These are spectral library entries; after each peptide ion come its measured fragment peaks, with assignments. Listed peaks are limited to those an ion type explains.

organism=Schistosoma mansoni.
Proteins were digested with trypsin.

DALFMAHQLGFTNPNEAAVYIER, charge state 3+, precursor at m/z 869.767
187.071, int 14 [b(2)+]
212.103, int 23 [NP internal]
235.143, int 11 [VY-CO internal]
263.139, int 12 [VY internal]
300.155, int 30 [b(3)+]
334.175, int 10 [AVY internal]
341.145, int 15 [PNE internal]
447.221, int 12 [b(4)+]
563.288, int 10 [y(4)-NH3+]
580.311, int 39 [y(4)+]
679.381, int 30 [y(5)+]
750.416, int 56 [y(6)+]
786.364, int 18 [b(7)+]
821.453, int 62 [y(7)+]
914.417, int 32 [b(8)+]
932.482, int 29 [y(8)-H2O+]
950.492, int 53 [y(8)+]
1027.501, int 28 [b(9)+]
1047.520, int 14 [y(9)-NH3+]
1064.531, int 51 [y(9)+]
1084.528, int 29 [b(10)+]
1161.591, int 100 [y(10)+]
1314.617, int 12 [b(12)-H2O+]
1446.673, int 12 [b(13)+]
Probability correct: 90%

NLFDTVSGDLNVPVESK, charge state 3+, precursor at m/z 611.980
129.102, int 18 [y(1)-H2O+]
145.061, int 6 [SG internal]
147.113, int 8 [y(1)+]
169.134, int 11 [VP-CO internal]
173.129, int 6 [TV-CO internal]
183.112, int 11 [TV-H2O internal]
186.124, int 5 [NV-CO internal]
197.128, int 14 [VP internal]
200.139, int 35 [a(2)+]
201.123, int 15 [TV internal]
214.119, int 4 [NV internal]
228.134, int 18 [b(2)+]
229.118, int 11 [DL internal]
234.145, int 13 [y(2)+]
260.087, int 7 [SGD internal]
263.103, int 4 [FD internal]
326.170, int 19 [PVE internal]
345.177, int 19 [y(3)-H2O+]
346.139, int 7 [FDT-H2O internal]
363.187, int 11 [y(3)+]
364.150, int 6 [FDT internal]
375.201, int 8 [b(3)+]
413.203, int 5 [PVES internal]
462.254, int 7 [y(4)+]
541.299, int 7 [y(5)-H2O+]
559.308, int 100 [y(5)+]
573.266, int 4 [b(5)-H2O+]
591.278, int 10 [b(5)+]
658.377, int 12 [y(6)+]
672.336, int 4 [b(6)-H2O+]
690.345, int 5 [b(6)+]
755.395, int 6 [y(7)-NH3+]
772.420, int 13 [y(7)+]
949.422, int 6 [b(9)+]
Probability correct: 99%

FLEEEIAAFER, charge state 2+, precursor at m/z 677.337
102.055, int 10 [immonium E]
120.081, int 100 [immonium F]
158.092, int 1 [y(1)-NH3+]
175.119, int 22 [y(1)+]
215.139, int 6 [LE-CO internal]
231.097, int 3 [EE-CO internal]
233.165, int 81 [a(2)+]
241.082, int 8 [EE-H2O internal]
243.135, int 6 [LE internal]
259.093, int 8 [EE internal]
261.160, int 24 [b(2)+]
277.118, int 1 [FE internal]
287.136, int 2 [y(2)-NH3+]
304.162, int 2 [y(2)+]
370.124, int 2 [EEE-H2O internal]
388.136, int 7 [EEE internal]
390.202, int 6 [b(3)+]
451.231, int 10 [y(3)+]
519.246, int 3 [b(4)+]
522.267, int 17 [y(4)+]
593.305, int 61 [y(5)+]
706.387, int 45 [y(6)+]
817.417, int 3 [y(7)-H2O+]
835.431, int 41 [y(7)+]
946.456, int 8 [y(8)-H2O+]
964.472, int 52 [y(8)+]
1075.508, int 18 [y(9)-H2O+]
1093.517, int 92 [y(9)+]
1206.593, int 4 [y(10)+]
Probability correct: 99%

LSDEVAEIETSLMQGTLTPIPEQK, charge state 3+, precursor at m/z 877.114
183.149, int 4 [PI-CO internal]
187.144, int 2 [TL-CO internal]
199.107, int 2 [TP internal]
201.087, int 3 [AE internal]
201.123, int 5 [b(2)+]
211.144, int 3 [PI internal]
215.139, int 3 [TL internal]
227.102, int 4 [PE internal]
243.134, int 2 [EI internal]
245.077, int 4 [DE internal]
257.161, int 5 [y(2)-H2O+]
258.145, int 9 [y(2)-NH3+]
260.107, int 4 [MQ internal]
275.171, int 10 [y(2)+]
314.171, int 2 [AEI internal]
316.150, int 4 [b(3)+]
332.109, int 6 [SDE internal]
344.145, int 5 [DEV internal]
355.161, int 12 [PEQ internal]
386.203, int 2 [y(3)-H2O+]
417.197, int 1 [a(4)+]
427.184, int 3 [b(4)-H2O+]
431.178, int 6 [SDEV internal]
445.193, int 7 [b(4)+]
483.256, int 4 [y(4)-H2O+]
484.241, int 3 [y(4)-NH3+]
501.267, int 100 [y(4)+]
516.267, int 3 [a(5)+]
526.251, int 1 [b(5)-H2O+]
544.262, int 6 [b(5)+]
614.352, int 2 [y(5)+]
615.297, int 4 [b(6)+]
711.404, int 40 [y(6)+]
726.325, int 2 [b(7)-H2O+]
744.339, int 13 [b(7)+]
812.452, int 25 [y(7)+]
857.422, int 8 [b(8)+]
925.533, int 8 [y(8)+]
986.467, int 4 [b(9)+]
1026.580, int 4 [y(9)+]
1065.592, int 6 [y(10)-H2O+]
1083.600, int 20 [y(10)+]
1156.529, int 3 [b(11)-H2O+]
1194.639, int 7 [y(11)-NH3+]
1211.659, int 5 [y(11)+]
1324.688, int 2 [y(12)-H2O+]
1342.700, int 3 [y(12)+]
Probability correct: 99%